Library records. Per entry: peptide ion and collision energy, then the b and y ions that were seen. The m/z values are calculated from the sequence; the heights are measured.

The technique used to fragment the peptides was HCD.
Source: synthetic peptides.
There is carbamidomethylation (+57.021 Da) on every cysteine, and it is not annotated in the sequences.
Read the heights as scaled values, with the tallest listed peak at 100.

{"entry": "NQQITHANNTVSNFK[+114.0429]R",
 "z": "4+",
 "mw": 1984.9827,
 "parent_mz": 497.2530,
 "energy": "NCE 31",
 "mz": [765.40, 678.37, 564.33, 417.26, 511.24, 243.11, 175.12, 864.47, 561.77, 454.22, 383.20, 371.17, 282.67, 339.69, 483.26, 611.30, 793.40, 907.44, 1021.48],
 "intensity": [100, 25, 21, 18, 18, 17, 11, 11, 10, 8, 7, 5, 4, 4, 2, 2, 2, 2, 2],
 "label": ["y5", "y4", "y3", "y2", "b9^2+", "b2", "y1", "y6", "b10^2+", "b8^2+", "y5^2+", "b3", "y3^2+", "y4^2+", "y7^2+", "b11^2+", "b7", "b8", "b9"]}

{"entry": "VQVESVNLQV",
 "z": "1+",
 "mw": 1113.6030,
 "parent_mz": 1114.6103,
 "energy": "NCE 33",
 "mz": [228.13, 327.20, 543.28, 456.25, 642.35, 246.14, 869.47],
 "intensity": [100, 38, 22, 20, 19, 15, 8],
 "label": ["b2", "b3", "b5", "b4", "b6", "y2", "b8"]}

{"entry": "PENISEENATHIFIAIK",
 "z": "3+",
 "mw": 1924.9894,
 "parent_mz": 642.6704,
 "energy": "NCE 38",
 "mz": [341.15, 227.10, 147.11, 260.20, 591.39, 331.23, 611.77, 454.23, 704.47, 841.53, 444.32, 668.31, 421.27, 541.26, 670.30, 799.35, 913.39, 736.89, 984.43, 1013.61, 1127.66, 1472.77, 471.79, 741.85, 1085.47, 628.85],
 "intensity": [100, 79, 65, 33, 28, 25, 25, 17, 14, 13, 12, 12, 7, 6, 5, 5, 5, 4, 4, 4, 4, 4, 2, 2, 2, 1],
 "label": ["b3", "b2", "y1", "y2", "y5", "y3", "b11^2+", "b4", "y6", "y7", "y4", "b12^2+", "y7^2+", "b5", "b6", "b7", "b8", "y13^2+", "b9", "y9", "y10", "y13", "y8^2+", "b13^2+", "b10", "y11^2+"]}

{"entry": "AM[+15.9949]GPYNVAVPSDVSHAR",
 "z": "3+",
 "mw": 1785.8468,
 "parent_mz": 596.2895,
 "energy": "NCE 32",
 "mz": [868.43, 434.72, 650.26, 771.37, 569.32, 749.33, 684.34, 820.37, 1038.53, 470.25, 967.50, 219.08, 756.38, 484.25, 175.12, 285.16, 386.19, 536.22, 246.16, 276.10, 383.21, 919.43, 519.77, 784.89, 1137.60],
 "intensity": [100, 57, 23, 17, 14, 13, 11, 11, 10, 9, 9, 6, 5, 4, 3, 3, 3, 3, 2, 2, 2, 2, 1, 1, 1],
 "label": ["y8", "y8^2+", "b6", "y7", "y5", "b7", "y6", "b8", "y10", "y4", "y9", "b2", "y14^2+", "y9^2+", "y1", "y5^2+", "y7^2+", "b5", "y2", "b3", "y3", "b9", "y10^2+", "y15^2+", "y11"]}

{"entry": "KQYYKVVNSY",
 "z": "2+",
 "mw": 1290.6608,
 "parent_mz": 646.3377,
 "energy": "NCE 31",
 "mz": [269.11, 1035.51, 909.52, 182.08, 810.45, 383.16, 583.29, 872.45, 257.16, 1163.57, 709.39, 420.22, 711.38, 555.80, 1023.56, 455.26, 512.28, 405.73, 482.22, 581.29, 582.29, 1110.59],
 "intensity": [100, 79, 50, 45, 38, 36, 36, 36, 33, 33, 31, 29, 29, 21, 19, 14, 14, 10, 10, 5, 5, 5],
 "label": ["y2", "y8", "b7", "y1", "b6", "y3", "b4", "y7", "b2", "y9", "y6", "b3", "b5", "b9^2+", "b8", "b7^2+", "b8^2+", "b6^2+", "y4", "y5", "y9^2+", "b9"]}

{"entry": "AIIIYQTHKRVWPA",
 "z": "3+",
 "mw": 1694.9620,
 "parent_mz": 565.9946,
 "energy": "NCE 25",
 "mz": [756.43, 699.89, 643.34, 185.13, 298.21, 187.11, 561.81, 755.44],
 "intensity": [100, 43, 28, 19, 7, 4, 3, 2],
 "label": ["y12^2+", "y11^2+", "y10^2+", "b2", "b3", "y2", "y9^2+", "b12^2+"]}

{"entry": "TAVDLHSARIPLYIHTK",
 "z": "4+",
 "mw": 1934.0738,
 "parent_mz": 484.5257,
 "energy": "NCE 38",
 "mz": [248.16, 173.09, 385.22, 649.88, 147.11, 479.28, 718.41, 832.47, 661.37, 871.50, 498.30, 555.31, 774.45, 606.37, 436.26, 588.34, 774.95, 516.97, 387.19, 476.25, 637.86, 272.16, 1298.76, 331.19, 532.80, 570.85],
 "intensity": [100, 97, 75, 69, 67, 43, 38, 28, 20, 17, 16, 16, 12, 11, 9, 9, 9, 8, 6, 6, 6, 5, 4, 3, 3, 3],
 "label": ["y2", "b2", "y3", "y11^2+", "y1", "y12^3+", "y12^2+", "y14^2+", "y5", "y7", "y4", "y14^3+", "y6", "y10^2+", "y7^2+", "y15^3+", "y13^2+", "y13^3+", "b4", "b9^2+", "b12^2+", "b3", "y11", "y5^2+", "b10^2+", "y9^2+"]}

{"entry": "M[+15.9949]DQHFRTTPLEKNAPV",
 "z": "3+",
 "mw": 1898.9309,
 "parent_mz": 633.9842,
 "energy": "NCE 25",
 "mz": [215.14, 843.41, 517.23, 434.25, 867.49, 622.30, 755.41, 807.89, 686.88, 286.18, 750.87, 466.71, 263.07, 416.18, 528.19, 1033.45, 391.13, 819.44, 657.36, 675.26, 876.96, 528.31, 770.44, 484.77],
 "intensity": [100, 58, 57, 25, 22, 15, 12, 11, 10, 9, 9, 8, 6, 6, 6, 6, 5, 5, 4, 3, 3, 2, 2, 1],
 "label": ["y2", "b14^2+", "b8^2+", "y8^2+", "y8", "b10^2+", "y13^2+", "b13^2+", "y12^2+", "y3", "b12^2+", "b7^2+", "b2", "b6^2+", "b4", "b8", "b3", "y14^2+", "y6", "b5", "y15^2+", "y5", "y7", "y9^2+"]}

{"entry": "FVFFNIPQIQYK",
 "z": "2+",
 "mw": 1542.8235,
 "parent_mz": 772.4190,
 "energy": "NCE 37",
 "mz": [776.43, 247.14, 551.32, 438.23, 310.18, 394.21, 889.51, 1003.56, 147.11, 679.38, 1150.63, 388.72, 655.32, 768.41, 1297.69, 541.28],
 "intensity": [100, 63, 24, 19, 16, 15, 8, 7, 6, 5, 4, 2, 2, 2, 2, 1],
 "label": ["y6", "b2", "y4", "y3", "y2", "b3", "y7", "y8", "y1", "y5", "y9", "y6^2+", "b5", "b6", "y10", "b4"]}

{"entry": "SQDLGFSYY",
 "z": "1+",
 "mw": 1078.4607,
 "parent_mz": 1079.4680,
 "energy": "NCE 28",
 "mz": [331.12, 648.30, 501.23, 345.14, 216.10, 735.33, 444.21, 432.18, 898.39, 579.24, 749.35, 636.27, 182.08, 864.38],
 "intensity": [100, 35, 34, 30, 24, 23, 18, 11, 10, 8, 8, 5, 3, 3],
 "label": ["b3", "b6", "b5", "y2", "b2", "b7", "b4", "y3", "b8", "y4", "y6", "y5", "y1", "y7"]}

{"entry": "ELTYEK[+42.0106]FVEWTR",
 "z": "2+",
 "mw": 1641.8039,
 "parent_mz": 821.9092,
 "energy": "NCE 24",
 "mz": [837.43, 591.29, 1007.53, 1136.57, 462.25, 690.36, 700.85, 1299.64, 276.17, 650.32, 1400.68, 243.13, 344.18, 175.12, 568.79, 636.29, 1052.53, 806.39, 953.46, 1181.57, 504.27, 507.24, 757.39, 1367.65],
 "intensity": [100, 98, 76, 70, 68, 55, 50, 48, 39, 39, 34, 24, 23, 15, 12, 12, 12, 11, 11, 11, 6, 4, 2, 2],
 "label": ["y6", "y4", "y7", "y8", "y3", "y5", "y10^2+", "y9", "y2", "y9^2+", "y10", "b2", "b3", "y1", "y8^2+", "b5", "b8", "b6", "b7", "b9", "y7^2+", "b4", "y11^2+", "b10"]}

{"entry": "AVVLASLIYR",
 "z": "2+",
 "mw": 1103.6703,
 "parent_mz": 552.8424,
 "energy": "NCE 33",
 "mz": [722.42, 835.50, 934.57, 171.11, 651.38, 270.18, 175.12, 564.35, 451.27, 383.27, 338.18],
 "intensity": [100, 90, 57, 52, 47, 36, 10, 10, 8, 7, 6],
 "label": ["y6", "y7", "y8", "b2", "y5", "b3", "y1", "y4", "y3", "b4", "y2"]}